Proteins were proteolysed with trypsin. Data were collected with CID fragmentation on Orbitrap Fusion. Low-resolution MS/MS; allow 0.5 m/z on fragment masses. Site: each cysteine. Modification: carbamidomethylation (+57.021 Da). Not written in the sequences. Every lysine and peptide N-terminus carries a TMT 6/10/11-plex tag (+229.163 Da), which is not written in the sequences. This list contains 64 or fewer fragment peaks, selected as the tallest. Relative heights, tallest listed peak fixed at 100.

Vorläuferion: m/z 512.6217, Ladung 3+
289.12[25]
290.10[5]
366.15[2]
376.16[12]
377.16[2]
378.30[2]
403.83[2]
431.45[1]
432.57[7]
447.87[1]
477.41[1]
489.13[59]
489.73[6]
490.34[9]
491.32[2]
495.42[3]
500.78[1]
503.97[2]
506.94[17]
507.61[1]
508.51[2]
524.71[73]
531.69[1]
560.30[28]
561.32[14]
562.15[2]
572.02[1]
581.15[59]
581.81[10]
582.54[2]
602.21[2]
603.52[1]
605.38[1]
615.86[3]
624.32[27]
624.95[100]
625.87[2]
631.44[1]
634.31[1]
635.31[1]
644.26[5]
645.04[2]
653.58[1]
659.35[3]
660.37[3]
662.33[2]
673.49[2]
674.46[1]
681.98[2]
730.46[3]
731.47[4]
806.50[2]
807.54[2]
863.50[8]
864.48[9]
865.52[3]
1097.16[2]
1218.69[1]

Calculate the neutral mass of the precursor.
1534.843 Da = 3 × (m/z − 1.00728).

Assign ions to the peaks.
289.12 = y3, 366.15 = y8 2+, 376.16 = y4, 377.16 = y4 isotope, 403.83 = b6 2+, 489.13 = y5 or b8 2+, 506.94 = p-H2O 3+, 524.71 = b9 2+, 560.30 = y6, 561.32 = y6 isotope, 581.15 = b10 2+, 624.32 = b11 2+, 659.35 = b5, 673.49 = y7, 730.46 = y8, 863.50 = b7

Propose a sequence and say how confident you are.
{"APGFGFGIAISGGR": 0.99}

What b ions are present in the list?
b5, b6, b7, b9, b10 and b11.

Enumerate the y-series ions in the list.
y3, y4, y6, y7 and y8.